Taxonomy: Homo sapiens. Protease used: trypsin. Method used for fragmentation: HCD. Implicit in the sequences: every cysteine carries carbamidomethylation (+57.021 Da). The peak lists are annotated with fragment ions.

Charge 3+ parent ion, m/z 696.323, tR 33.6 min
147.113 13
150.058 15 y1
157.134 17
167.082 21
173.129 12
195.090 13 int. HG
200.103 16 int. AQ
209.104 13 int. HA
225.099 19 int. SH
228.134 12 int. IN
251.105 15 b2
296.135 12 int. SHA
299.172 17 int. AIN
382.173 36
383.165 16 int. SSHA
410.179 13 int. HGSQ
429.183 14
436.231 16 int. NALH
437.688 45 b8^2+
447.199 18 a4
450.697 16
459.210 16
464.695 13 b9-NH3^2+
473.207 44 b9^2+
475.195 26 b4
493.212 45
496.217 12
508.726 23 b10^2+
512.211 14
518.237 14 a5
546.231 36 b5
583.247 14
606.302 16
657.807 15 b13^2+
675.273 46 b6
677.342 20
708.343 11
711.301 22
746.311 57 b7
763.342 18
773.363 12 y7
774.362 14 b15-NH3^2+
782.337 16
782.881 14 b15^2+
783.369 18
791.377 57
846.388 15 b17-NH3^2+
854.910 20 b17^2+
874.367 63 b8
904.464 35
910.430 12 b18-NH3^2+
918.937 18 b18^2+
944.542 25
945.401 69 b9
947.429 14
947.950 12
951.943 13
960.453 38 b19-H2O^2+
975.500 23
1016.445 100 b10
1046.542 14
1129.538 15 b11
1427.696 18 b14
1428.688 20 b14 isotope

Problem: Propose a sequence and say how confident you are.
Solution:
1. YSSHAEAQAAINALHGSQTM	99%

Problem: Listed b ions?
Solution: b2, b4, b5, b6, b7, b8, b9, b10, b11, b13, b14, b15, b17 and b18.

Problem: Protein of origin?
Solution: CUGBP Elav-like family member 4 (CELF4, Q9BZC1), residues 199 to 218.

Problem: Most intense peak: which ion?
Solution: You are looking at b10 at m/z 1016.445, which corresponds to the first 10 residues (YSSHAEAQAA), charge 1+.